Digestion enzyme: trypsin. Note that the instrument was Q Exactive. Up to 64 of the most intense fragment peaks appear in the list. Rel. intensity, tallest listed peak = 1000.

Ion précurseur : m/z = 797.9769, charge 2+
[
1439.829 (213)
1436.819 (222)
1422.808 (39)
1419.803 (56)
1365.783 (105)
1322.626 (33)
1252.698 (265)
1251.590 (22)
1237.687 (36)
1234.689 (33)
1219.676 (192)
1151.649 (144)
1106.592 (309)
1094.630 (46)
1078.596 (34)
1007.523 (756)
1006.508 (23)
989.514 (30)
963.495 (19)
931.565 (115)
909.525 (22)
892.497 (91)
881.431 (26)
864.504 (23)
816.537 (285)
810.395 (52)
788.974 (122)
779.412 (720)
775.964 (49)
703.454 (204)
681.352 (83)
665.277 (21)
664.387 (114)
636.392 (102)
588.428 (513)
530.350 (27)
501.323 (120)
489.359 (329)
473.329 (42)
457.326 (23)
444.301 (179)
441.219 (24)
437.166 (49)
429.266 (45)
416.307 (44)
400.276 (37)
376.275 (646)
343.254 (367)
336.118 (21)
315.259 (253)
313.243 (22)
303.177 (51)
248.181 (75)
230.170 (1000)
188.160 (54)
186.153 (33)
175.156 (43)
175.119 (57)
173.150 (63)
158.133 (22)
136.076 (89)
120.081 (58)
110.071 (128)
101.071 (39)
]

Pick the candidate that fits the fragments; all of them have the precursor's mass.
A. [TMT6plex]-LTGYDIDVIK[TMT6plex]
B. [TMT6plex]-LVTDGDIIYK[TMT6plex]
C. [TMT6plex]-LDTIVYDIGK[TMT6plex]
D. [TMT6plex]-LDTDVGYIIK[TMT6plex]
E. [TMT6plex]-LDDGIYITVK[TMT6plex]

Option: A; peptide: [TMT6plex]-LTGYDIDVIK[TMT6plex]. Count of matched b and y ions: 18 for A, 4 for B, 4 for C, 6 for D and 4 for E.

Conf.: firm, 99%
Annotated peaks: [(230.170, "whole tag"), (1007.523, "b7"), (779.412, "b5"), (376.275, "y1"), (588.428, "y3"), (343.254, "b1"), (489.359, "y2"), (1106.592, "b8"), (816.537, "y5"), (1252.698, "y9"), (315.259, "a1"), (703.454, "y4"), (1219.676, "b9"), (444.301, "b2"), (1151.649, "y8"), (788.974, "prec-H2O²⁺"), (501.323, "b3"), (931.565, "y6"), (664.387, "b4"), (636.392, "a4"), (892.497, "b6"), (136.076, "immonium Y"), (437.166, "int TGYD"), (1094.630, "y7"), (416.307, "a2"), (473.329, "a3"), (1078.596, "a8"), (1234.689, "y9-H2O"), (989.514, "b7-H2O"), (864.504, "a6"), (336.118, "int GYD")]